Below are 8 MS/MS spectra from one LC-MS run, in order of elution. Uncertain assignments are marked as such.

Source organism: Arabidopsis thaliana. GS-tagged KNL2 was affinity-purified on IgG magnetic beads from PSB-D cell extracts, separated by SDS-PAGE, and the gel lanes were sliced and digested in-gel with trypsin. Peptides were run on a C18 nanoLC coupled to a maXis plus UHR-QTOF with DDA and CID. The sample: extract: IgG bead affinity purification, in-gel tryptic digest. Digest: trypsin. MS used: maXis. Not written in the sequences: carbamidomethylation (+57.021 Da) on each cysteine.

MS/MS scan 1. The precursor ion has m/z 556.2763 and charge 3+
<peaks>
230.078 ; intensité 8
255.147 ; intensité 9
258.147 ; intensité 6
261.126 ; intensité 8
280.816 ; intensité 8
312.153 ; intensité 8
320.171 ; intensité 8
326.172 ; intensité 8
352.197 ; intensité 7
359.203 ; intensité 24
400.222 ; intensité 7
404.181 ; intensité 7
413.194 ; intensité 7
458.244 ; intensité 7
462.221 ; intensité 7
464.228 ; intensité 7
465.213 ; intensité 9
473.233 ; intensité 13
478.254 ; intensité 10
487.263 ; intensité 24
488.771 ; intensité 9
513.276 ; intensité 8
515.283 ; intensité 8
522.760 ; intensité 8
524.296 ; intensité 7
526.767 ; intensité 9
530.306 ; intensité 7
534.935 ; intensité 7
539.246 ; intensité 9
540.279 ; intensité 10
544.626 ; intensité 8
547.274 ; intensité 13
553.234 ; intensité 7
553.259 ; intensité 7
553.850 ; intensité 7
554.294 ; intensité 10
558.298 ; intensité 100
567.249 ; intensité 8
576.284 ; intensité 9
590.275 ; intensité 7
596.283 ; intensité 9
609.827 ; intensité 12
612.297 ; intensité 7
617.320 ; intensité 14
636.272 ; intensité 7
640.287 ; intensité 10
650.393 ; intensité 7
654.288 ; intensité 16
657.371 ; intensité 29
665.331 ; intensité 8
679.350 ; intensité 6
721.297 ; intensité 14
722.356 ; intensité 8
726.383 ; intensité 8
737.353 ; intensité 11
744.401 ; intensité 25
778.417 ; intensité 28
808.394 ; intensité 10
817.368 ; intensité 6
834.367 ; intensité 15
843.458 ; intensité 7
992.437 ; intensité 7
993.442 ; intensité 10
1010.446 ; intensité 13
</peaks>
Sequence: ISGN(deam)HGSPTASVAQSPR (probable, 90%)
Mods: deamidation on N4
Assignments:
* 359.203 = y3
* 487.263 = y4
* 558.298 = y5
* 657.371 = y6
* 744.401 = y7
* 258.147 = b3
* 567.249 = b6
* 654.288 = b7
* 462.221 = b10++
* 1010.446 = b11
* 255.147 = y2-NH3
* 540.279 = y5-H2O
* 726.383 = y7-H2O
* 636.272 = b7-H2O
* 834.367 = b9-H2O
* 992.437 = b11-H2O
* 993.442 = b11-NH3

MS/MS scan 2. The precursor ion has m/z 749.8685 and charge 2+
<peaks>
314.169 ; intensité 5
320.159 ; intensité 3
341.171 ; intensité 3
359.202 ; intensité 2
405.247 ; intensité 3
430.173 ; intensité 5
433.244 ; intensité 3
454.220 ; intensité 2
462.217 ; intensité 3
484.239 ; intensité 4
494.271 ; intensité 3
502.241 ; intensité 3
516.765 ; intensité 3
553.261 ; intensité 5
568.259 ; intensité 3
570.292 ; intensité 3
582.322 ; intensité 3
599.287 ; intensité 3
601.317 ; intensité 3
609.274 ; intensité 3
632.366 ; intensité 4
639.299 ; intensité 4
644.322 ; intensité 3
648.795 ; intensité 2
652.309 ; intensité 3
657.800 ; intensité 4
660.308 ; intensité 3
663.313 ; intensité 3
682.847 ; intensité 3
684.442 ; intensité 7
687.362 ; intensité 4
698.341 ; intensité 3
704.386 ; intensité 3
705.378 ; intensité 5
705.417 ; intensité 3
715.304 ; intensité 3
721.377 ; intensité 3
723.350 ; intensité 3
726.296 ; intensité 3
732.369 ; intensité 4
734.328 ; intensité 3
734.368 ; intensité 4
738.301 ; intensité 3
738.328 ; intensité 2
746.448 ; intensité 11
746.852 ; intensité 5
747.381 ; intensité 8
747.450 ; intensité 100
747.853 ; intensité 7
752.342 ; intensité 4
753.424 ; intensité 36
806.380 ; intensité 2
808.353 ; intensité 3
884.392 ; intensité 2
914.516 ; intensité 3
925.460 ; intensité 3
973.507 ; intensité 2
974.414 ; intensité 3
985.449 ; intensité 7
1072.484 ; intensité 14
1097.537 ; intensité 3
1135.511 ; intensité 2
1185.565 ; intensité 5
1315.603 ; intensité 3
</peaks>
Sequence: AIELSTSDYDKEK (likely, 75%) or other (unlikely, 25%)
Assignments:
* 884.392 = y7
* 985.449 = y8
* 1072.484 = y9
* 1185.565 = y10
* 657.800 = y11++
* 314.169 = b3
* 502.241 = y4-NH3
* 648.795 = y11-H2O++

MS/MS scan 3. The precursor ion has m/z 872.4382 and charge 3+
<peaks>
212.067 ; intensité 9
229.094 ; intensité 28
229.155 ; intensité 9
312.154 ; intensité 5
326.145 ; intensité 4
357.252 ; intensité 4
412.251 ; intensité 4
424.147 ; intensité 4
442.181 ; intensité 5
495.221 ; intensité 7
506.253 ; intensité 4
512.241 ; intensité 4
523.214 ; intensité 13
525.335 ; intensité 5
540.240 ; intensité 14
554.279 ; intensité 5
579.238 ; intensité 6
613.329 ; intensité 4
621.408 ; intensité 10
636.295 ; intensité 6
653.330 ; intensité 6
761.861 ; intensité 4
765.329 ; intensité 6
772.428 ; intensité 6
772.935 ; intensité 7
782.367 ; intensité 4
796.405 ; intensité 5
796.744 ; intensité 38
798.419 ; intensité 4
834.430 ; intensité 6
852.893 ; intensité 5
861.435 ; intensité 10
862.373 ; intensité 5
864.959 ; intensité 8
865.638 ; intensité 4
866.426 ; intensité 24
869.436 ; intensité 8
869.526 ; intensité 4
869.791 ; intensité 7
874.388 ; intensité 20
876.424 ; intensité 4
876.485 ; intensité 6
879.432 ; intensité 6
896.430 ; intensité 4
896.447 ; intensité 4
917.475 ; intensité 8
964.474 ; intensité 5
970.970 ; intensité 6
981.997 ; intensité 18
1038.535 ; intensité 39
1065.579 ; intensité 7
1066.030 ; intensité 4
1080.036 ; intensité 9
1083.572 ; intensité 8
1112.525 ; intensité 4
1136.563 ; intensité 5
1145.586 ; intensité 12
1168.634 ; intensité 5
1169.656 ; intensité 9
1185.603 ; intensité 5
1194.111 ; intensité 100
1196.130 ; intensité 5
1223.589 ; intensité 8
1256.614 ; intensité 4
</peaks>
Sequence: NNPDVLELFNTM(ox)KPNESAVEKPL (probable, 90%)
Mods: oxidation on M12
Termini: one end was not made by the enzyme
Assignments:
* 229.155 = y2
* 357.252 = y3
* 1083.572 = y10
* 917.475 = y16++
* 981.997 = y17++
* 1038.535 = y18++
* 1145.586 = y20++
* 1194.111 = y21++
* 796.405 = y21+++
* 834.430 = y22+++
* 229.094 = b2
* 326.145 = b3
* 540.240 = b5
* 653.330 = b6
* 782.367 = b7
* 1185.603 = y21-NH3++
* 212.067 = b2-NH3
* 424.147 = b4-NH3
* 523.214 = b5-NH3
* 636.295 = b6-NH3
* 866.426 = precursor-H2O+++
* 312.154 = int. PDV
* 554.279 = int. PDVLE

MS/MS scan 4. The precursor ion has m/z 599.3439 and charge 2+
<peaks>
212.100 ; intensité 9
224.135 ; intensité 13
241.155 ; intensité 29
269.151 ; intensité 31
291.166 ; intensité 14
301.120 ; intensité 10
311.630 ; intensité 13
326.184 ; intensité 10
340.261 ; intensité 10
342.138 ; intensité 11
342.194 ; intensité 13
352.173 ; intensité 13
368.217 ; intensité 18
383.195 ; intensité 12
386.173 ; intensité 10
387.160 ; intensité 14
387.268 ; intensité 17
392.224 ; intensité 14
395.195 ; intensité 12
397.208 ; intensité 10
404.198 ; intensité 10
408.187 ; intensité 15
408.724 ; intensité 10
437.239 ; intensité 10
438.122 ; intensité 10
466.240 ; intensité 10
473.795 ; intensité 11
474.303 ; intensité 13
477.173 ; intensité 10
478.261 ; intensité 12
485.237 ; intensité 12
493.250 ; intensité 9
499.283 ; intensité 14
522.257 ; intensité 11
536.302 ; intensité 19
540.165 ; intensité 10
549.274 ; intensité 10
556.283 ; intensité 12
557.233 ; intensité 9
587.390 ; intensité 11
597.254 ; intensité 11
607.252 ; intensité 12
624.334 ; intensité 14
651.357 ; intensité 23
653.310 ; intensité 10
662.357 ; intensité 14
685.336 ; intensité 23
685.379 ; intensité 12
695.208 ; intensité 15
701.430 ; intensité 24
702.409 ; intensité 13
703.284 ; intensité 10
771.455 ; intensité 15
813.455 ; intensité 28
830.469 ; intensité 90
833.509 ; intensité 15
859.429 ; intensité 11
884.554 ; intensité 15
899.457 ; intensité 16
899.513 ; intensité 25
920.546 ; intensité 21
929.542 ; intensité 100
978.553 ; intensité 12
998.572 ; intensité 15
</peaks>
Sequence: (+26)-ELVENLSVLR (probable, 85%) or other (unlikely, 15%)
Mods: an acetaldehyde adduct on the N-terminus
Assignments:
* 387.268 = y3
* 474.303 = y4
* 587.390 = y5
* 701.430 = y6
* 830.469 = y7
* 929.542 = y8
* 269.151 = b2
* 368.217 = b3
* 813.455 = y7-NH3
* 241.155 = a2

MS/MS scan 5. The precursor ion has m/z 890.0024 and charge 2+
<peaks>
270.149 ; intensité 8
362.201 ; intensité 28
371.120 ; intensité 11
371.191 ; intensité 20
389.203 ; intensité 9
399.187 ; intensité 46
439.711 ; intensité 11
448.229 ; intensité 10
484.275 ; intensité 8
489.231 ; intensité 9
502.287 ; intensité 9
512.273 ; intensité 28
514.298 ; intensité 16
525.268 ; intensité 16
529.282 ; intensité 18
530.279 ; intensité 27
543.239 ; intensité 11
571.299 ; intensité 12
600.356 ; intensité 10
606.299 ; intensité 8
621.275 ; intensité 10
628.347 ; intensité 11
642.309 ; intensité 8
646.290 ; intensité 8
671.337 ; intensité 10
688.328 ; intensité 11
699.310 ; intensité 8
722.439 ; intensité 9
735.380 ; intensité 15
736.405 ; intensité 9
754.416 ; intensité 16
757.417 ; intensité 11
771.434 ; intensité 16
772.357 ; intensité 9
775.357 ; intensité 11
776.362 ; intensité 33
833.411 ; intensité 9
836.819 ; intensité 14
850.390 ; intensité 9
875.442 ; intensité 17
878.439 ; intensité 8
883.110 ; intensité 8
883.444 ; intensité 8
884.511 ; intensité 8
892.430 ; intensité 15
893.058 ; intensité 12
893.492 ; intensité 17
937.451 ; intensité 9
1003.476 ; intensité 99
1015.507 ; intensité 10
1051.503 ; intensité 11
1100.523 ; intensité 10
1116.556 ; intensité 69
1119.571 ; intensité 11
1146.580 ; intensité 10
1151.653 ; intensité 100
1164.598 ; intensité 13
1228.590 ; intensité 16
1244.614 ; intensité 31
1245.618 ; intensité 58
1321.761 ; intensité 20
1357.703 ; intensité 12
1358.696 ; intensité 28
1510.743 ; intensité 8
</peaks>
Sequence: VAVGMGIPLWQIPEIR (unlikely, 30%) or VAVGMGIPLWQIPELR (unlikely, 30%) or other (possible, 40%)
I/L variants: identical fragment masses.
Assignments for the leading candidate:
* 514.298 = y4
* 1151.653 = y9
* 1321.761 = y11
* 628.347 = b7
* 600.356 = a7

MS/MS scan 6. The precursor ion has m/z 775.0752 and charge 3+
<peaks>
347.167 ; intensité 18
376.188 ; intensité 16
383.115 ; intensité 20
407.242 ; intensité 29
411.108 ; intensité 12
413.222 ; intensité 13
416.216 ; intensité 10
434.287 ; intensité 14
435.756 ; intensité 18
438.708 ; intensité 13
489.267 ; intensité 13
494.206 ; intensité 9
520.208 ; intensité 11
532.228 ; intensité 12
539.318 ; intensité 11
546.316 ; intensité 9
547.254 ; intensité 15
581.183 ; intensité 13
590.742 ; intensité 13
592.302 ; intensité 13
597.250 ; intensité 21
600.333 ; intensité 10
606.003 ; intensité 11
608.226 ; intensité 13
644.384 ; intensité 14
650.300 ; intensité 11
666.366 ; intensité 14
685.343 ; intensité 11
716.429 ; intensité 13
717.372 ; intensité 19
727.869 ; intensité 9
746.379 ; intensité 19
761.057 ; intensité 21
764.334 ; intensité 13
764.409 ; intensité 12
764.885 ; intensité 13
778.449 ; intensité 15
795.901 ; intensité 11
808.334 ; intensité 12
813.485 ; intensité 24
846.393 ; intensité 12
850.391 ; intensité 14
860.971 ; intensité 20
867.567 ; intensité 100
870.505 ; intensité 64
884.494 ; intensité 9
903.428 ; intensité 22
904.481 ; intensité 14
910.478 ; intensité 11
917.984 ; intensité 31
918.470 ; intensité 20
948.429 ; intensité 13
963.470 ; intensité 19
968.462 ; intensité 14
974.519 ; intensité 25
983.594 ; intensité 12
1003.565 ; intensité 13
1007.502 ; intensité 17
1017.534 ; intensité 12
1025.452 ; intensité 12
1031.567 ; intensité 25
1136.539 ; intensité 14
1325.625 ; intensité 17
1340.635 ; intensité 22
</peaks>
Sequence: DFLLDLQSGTLDLGPAVTALNK with a sodium ion in place of a proton (+21.982 Da); the site is not settled (possible, 40%) or other (possible, 60%)
Assignments:
* 546.316 = y5
* 716.429 = y7
* 813.485 = y8
* 407.242 = y8++
* 870.505 = y9
* 435.756 = y9++
* 983.594 = y10
* 917.984 = y18++
* 974.519 = y19++
* 376.188 = b3
* 489.267 = b4
* 717.372 = b6
* 1340.635 = b12

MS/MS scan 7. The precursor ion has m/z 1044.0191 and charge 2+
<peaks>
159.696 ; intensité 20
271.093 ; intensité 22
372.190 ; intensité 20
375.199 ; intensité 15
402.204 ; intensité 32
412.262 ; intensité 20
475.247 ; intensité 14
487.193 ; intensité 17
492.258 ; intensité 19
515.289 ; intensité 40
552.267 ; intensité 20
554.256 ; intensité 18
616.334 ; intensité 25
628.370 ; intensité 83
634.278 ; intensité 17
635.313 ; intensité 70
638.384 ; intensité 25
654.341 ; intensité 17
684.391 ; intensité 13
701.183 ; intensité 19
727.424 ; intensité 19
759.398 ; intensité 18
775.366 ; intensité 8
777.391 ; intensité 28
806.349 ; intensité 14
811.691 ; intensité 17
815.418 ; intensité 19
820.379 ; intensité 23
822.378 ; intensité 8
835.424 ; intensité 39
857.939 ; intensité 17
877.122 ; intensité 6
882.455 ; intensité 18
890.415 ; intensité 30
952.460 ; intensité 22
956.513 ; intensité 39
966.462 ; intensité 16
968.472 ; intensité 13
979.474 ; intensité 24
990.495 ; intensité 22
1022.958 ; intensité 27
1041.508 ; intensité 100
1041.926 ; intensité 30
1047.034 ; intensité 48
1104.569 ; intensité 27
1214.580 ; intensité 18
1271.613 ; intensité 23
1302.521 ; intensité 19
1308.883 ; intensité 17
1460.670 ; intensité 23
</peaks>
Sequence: (+26)-VEFILMGGTFMSLPAEYR (probable, 90%)
Mods: an acetaldehyde adduct on the N-terminus
Assignments:
* 635.313 = y5
* 835.424 = y7
* 966.462 = y8
* 1214.580 = y10
* 1271.613 = y11
* 402.204 = b3
* 515.289 = b4
* 628.370 = b5
* 759.398 = b6

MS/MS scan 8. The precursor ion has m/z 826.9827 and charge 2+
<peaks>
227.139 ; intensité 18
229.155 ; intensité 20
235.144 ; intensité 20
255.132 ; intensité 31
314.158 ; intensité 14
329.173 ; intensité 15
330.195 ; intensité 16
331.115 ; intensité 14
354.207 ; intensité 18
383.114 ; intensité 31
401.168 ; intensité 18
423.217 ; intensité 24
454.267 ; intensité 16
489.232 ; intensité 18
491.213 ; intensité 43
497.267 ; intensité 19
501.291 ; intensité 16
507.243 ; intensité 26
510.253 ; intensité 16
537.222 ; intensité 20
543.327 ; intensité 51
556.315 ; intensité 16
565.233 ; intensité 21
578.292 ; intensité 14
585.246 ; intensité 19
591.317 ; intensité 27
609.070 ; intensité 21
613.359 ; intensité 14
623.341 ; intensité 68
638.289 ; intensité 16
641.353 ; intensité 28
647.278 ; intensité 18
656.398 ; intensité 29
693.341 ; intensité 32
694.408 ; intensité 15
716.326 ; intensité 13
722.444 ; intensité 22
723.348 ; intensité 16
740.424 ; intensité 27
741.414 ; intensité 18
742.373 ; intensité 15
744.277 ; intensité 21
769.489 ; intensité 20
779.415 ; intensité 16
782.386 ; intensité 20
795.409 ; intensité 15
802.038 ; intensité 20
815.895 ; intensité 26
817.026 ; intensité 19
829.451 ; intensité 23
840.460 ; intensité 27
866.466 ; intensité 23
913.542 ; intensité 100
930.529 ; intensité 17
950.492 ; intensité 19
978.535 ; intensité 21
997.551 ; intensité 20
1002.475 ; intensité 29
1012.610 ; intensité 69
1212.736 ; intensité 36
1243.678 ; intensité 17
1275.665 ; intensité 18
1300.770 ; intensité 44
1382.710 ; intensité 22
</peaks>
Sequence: (+26)-DLVSSLVSGLLTIGPR (probable, 85%) or other (unlikely, 15%)
Mods: an acetaldehyde adduct on the N-terminus
Assignments:
* 543.327 = y5
* 656.398 = y6
* 769.489 = y7
* 913.542 = y9
* 1012.610 = y10
* 1212.736 = y12
* 255.132 = b2
* 354.207 = b3
* 641.353 = b6
* 740.424 = b7
* 997.551 = b10
* 423.217 = b4-H2O
* 510.253 = b5-H2O
* 623.341 = b6-H2O
* 866.466 = b9-H2O
* 227.139 = a2